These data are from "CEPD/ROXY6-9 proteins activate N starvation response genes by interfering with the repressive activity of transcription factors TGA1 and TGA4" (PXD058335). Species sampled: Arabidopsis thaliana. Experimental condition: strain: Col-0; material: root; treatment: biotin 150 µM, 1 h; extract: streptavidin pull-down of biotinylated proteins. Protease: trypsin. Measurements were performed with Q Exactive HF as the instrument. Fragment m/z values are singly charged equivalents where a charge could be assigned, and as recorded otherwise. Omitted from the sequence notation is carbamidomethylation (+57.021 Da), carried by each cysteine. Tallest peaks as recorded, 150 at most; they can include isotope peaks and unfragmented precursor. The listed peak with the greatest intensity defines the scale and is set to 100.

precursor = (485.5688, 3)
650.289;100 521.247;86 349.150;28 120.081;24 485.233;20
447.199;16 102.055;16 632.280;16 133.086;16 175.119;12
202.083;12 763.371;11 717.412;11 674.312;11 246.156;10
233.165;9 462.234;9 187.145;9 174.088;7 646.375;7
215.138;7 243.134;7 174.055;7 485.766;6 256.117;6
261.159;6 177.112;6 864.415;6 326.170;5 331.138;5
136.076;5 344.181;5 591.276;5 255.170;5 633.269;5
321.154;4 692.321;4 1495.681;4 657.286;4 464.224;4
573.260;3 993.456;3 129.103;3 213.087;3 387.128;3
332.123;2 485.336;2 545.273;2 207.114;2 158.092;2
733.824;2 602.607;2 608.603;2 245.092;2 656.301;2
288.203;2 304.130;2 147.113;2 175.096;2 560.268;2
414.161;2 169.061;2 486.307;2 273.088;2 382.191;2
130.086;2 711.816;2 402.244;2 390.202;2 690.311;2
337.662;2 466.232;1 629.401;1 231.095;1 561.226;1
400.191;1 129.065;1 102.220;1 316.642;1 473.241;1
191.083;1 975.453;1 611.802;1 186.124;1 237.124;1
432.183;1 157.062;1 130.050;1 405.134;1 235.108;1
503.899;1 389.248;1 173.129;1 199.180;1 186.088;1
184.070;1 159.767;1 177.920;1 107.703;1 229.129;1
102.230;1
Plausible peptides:
1. NSFIETLEGW(diox)AR, 90%
Mods: dioxidation on W10
Chemical formula: C64H95N17O22
Precursor error: +0.6 ppm
Share of listed intensity explained: 74%
Cleavages seen: 10 of 11
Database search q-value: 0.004
Order not shown by the fragments: N1-S2
Fragment assignments: 102.055 immonium E, 120.081 immonium F, 158.092 y1-NH3, 174.088 a2, 175.119 y1, 184.070 b2-H2O, 187.145 int TL-CO, 202.083 b2, 207.114 int SF-CO, 213.087 int ET-H2O, 215.138 int TL, 229.129 y2-NH3, 231.095 int ET, 233.165 int FI-CO, 235.108 int SF, 243.134 int IE, 246.156 y2, 261.159 int FI, 316.642 y5-H2O²⁺, 321.154 a3, 326.170 int IET-H2O, 331.138 b3-H2O, 332.123 b3-NH3, 344.181 int IET, 349.150 b3, 382.191 y6²⁺, 390.202 int FIE, 447.199 y3-NH3, 462.234 b4, 464.224 y3, 521.247 y4, 573.260 b5-H2O, 591.276 b5, 632.280 y5-H2O, 633.269 y5-NH3, 650.289 y5, 674.312 b6-H2O, 692.321 b6, 763.371 y6, 864.415 y7, 975.453 y8-H2O, 993.456 y8